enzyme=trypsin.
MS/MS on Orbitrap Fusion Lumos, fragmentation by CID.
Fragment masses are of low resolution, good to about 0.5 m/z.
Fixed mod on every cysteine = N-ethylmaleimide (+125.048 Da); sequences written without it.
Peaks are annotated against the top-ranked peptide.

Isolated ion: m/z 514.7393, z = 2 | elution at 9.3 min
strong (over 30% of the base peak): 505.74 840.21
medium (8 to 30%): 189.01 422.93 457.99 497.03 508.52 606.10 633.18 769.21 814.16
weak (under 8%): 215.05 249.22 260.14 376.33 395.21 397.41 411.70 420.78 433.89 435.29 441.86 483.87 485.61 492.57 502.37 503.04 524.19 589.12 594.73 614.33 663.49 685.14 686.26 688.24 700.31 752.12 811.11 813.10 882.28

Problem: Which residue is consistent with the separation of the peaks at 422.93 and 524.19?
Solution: A difference of 101.26 is observed; it matches threonine (T), residue mass 101.05.

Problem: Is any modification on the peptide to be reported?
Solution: No modification to report.

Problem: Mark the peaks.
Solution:
  433.89 y4
  606.10 y6
  769.21 y7
  840.21 y8
  420.78 y8++
  189.01 b2
  260.14 b3
  422.93 b4
  524.19 b5
  811.11 b8
  882.28 b9
  589.12 y6-NH3
  752.12 y7-NH3
  505.74 precursor-H2O++

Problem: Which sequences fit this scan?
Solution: {"GMAYTATDAK": "99%"}

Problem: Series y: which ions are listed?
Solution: y4, y6, y7 and y8.

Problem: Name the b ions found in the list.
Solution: b2, b3, b4, b5, b8 and b9.